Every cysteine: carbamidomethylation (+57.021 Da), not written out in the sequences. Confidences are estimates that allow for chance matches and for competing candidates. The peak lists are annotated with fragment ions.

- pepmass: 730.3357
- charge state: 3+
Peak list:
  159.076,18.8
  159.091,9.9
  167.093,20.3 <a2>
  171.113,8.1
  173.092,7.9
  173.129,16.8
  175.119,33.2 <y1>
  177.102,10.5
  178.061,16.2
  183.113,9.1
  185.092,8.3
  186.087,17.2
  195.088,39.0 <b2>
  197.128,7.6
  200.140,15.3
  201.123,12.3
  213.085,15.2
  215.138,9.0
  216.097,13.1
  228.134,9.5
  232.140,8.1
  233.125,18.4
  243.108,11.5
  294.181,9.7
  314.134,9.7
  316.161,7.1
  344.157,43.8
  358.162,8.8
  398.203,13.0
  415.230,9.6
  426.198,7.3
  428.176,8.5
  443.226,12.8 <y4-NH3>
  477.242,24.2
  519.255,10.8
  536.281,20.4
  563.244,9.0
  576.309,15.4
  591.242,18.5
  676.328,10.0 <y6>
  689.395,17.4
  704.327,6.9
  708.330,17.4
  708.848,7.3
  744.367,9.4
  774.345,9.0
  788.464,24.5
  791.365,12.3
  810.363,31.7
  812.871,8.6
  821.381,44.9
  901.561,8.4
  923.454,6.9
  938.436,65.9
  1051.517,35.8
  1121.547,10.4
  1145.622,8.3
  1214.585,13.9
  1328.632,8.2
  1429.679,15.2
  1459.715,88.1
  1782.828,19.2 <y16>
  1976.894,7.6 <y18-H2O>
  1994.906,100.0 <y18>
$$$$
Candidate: GHPDLQGQPADDIFESIGDR, carrying a sodium ion in place of a proton (+21.982 Da) at an undetermined site (less likely)
Measured neutral mass: 2187.985 Da

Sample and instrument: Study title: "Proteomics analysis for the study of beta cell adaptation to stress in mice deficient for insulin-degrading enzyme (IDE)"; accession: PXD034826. The sample material stems from Mus musculus. Sample conditions: strain: NOD; material: pancreatic islets. The digest was prepared with trypsin. Instrument = timsTOF. These are deconvoluted peaks, so an ion of higher charge, the precursor included, can appear at its 1+ m/z.